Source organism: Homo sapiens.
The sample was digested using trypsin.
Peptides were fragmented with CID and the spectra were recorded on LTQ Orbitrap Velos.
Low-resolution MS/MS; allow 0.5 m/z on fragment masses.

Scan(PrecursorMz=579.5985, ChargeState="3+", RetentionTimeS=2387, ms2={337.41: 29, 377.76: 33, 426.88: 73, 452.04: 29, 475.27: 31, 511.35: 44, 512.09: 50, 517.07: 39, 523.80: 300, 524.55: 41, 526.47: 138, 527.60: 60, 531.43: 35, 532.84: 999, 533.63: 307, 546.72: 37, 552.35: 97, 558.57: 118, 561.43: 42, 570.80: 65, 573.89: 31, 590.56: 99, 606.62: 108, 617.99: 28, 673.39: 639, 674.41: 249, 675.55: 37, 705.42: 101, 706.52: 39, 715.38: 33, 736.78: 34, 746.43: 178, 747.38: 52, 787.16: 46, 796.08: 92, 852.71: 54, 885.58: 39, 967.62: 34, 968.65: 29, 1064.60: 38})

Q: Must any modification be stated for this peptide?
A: Yes, the peptide is modified: oxidation on M8.

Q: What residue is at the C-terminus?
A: Lysine, symbol K.

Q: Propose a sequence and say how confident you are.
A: HQPYFPDM(+15.99)DSSAVVK
How sure: 99%
Alternatives: none

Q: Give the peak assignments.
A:
532.84,y10(2+)
673.39,b5
674.41,b5 iso1
746.43,b13(2+)
526.47,b4
606.62,y11(2+)
705.42,y7
590.56,y6
796.08,b14(2+)
426.88,y8(2+)
527.60,b4 iso1
852.71,y8
885.58,b7
517.07,b8(2+)
706.52,y7 iso1
1064.60,y10
736.78,y13(2+)
967.62,y9
337.41,b5(2+)
617.99,b10(2+)